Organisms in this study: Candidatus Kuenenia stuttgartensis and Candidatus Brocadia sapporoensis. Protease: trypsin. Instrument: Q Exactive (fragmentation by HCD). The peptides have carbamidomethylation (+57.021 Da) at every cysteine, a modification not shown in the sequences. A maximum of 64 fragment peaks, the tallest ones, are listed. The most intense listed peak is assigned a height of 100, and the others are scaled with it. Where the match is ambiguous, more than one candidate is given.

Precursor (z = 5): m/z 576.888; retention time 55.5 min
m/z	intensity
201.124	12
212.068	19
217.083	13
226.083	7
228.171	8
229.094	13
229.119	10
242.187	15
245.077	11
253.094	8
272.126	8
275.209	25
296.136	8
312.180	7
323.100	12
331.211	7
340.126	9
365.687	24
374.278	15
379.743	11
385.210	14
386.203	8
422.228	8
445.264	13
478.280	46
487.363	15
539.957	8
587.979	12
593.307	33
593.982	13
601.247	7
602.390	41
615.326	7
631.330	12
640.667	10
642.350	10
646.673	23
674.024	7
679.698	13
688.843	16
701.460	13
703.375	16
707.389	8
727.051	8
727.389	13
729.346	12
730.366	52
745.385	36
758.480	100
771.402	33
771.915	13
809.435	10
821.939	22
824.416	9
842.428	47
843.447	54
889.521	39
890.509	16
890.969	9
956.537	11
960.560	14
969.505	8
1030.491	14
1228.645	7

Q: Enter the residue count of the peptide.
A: The peptide is 28 residues long.

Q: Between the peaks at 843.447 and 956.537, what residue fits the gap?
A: Taking the difference yields 113.090, in agreement with leucine or isoleucine (L/I), residue mass 113.084.

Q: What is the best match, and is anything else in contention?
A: NNQDETAAVSAHTGAGKGNTIIHDFGVR
Probability: 99%
Alternative assignments: none

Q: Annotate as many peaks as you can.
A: 331.211 [y3], 478.280 [y4], 593.307 [y5], 730.366 [y6], 365.687 [y6++], 843.447 [y7], 422.228 [y7++], 956.537 [y8], 1228.645 [y11], 707.389 [y13++], 821.939 [y16++], 593.982 [y17+++], 969.505 [y19++], 646.673 [y19+++], 679.698 [y20+++], 703.375 [y21+++], 727.051 [y22+++], 229.094 [b2], 212.068 [b2-NH3], 340.126 [b3-NH3], 296.136 [int SAH], 386.203 [int GNTI], 727.389 [y22+++ M+1]
Likely also present: LKLDGDEAMGVDIVKK, charge 3, m/z 577.65; its peaks: 242.187 [b2], 275.209 [y2], 374.278 [y3], 487.363 [y4], 602.390 [y5], 642.350 [b6], 701.460 [y6], 758.480 [y7], 842.428 [b8], 889.521 [y8], 960.560 [y9], 1030.491 [b10]